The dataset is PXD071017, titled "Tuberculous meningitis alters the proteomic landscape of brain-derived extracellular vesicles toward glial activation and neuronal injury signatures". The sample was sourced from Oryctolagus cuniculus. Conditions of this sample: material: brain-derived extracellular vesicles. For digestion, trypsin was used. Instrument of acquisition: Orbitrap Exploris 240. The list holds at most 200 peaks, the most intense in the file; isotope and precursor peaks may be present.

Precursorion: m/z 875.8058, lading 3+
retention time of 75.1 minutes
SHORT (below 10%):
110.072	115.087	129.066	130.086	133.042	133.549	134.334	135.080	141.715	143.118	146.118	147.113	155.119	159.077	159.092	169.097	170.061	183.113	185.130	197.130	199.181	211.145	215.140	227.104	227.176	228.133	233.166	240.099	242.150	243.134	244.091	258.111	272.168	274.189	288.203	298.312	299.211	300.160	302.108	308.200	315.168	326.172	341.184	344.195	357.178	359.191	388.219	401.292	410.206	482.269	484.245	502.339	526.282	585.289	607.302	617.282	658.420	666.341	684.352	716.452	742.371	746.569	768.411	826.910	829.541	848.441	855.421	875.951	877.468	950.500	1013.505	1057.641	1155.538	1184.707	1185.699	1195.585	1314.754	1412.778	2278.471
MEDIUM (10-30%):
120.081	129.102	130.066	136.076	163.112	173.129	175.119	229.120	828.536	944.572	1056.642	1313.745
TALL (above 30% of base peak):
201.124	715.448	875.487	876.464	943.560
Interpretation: TVASPEVTVEEAVEQIDIGGVTLLR, very high
Calculated mass: 2624.3909 Da
Precursor error: +1.8 ppm
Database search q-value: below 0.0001
Source protein: Bifunctional purine biosynthesis protein ATIC (ATIC, U3KMZ3)
Location: 132-156
Species: Oryctolagus cuniculus
Precursor neutral mass: 2624.396 Da
Order not fixed by the main ion series: T1-V2, A3-S4, P5-E6, T8-E10, E11-V13, G20-V21
Fragment assignments: 159.077 = internal AS, 173.129 = a(2), 175.119 = y(1), 183.113 = b(2)-18, 197.130 = internal TL-18, 199.181 = internal LL-28, 201.124 = b(2), 215.140 = internal TL, 227.104 = internal PE, 227.176 = internal LL, 228.133 = internal IGG, 229.120 = internal EV, 240.099 = internal EQ-18, 242.150 = internal QI, 258.111 = internal EQ, 288.203 = y(2), 315.168 = internal GGVT, 326.172 = internal PEV, 341.184 = b(4)-18, 357.178 = internal VEQ, 359.191 = b(4), 401.292 = y(3), 502.339 = y(4), 585.289 = b(6), 658.420 = y(6), 666.341 = b(7)-18, 684.352 = b(7), 715.448 = y(7), 716.452 = y(7) isotope, 828.536 = y(8), 829.541 = y(8) isotope, 943.560 = y(9), 944.572 = y(9) isotope, 1013.505 = b(10), 1056.642 = y(10), 1057.641 = y(10) isotope, 1184.707 = y(11), 1195.585 = b(12)-18, 1313.745 = y(12), 1314.754 = y(12) isotope